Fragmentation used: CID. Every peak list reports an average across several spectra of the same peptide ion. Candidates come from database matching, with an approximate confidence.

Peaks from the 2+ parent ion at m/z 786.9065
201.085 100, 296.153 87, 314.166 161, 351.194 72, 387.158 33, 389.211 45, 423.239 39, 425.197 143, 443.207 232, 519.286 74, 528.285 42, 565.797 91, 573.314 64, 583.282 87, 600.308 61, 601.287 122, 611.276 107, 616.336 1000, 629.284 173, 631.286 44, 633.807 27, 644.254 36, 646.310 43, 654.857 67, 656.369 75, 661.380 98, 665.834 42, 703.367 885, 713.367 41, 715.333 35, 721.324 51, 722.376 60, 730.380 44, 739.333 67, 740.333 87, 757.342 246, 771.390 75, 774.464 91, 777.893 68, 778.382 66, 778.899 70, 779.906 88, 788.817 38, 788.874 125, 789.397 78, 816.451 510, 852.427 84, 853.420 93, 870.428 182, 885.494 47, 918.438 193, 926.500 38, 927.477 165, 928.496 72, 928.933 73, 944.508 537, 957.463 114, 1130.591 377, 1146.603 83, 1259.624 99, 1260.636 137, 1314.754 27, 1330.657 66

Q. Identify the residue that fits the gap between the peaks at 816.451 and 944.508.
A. The distance between the peaks is 128.057, which fits the residue mass of glutamine (Q), 128.059.

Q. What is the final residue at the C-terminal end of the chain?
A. Lysine [K].

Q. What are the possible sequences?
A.
- ELAEWQLSPPAGFK - almost certain, 99%

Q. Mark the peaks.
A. {"y3": 351.194, "y5": 519.286, "y6": 616.336, "y7": 703.367, "y8": 816.451, "y9": 944.508, "y10": 1130.591, "y10^2": 565.797, "y11": 1259.624, "y12": 1330.657, "y12^2": 665.834, "y13^2": 722.376, "b3": 314.166, "b4": 443.207, "b5": 629.284, "b6": 757.342, "b7": 870.428, "b8": 957.463, "y9-H2O": 926.500, "y9-NH3": 927.477, "y13-H2O^2": 713.367, "b3-H2O": 296.153, "b4-H2O": 425.197, "b5-H2O": 611.276, "b6-H2O": 739.333, "a5": 601.287, "precursor-H2O^2": 777.893, "precursor-NH3^2": 778.382, "internal AE": 201.085, "internal AEW": 387.158, "y11 isotope": 1260.636}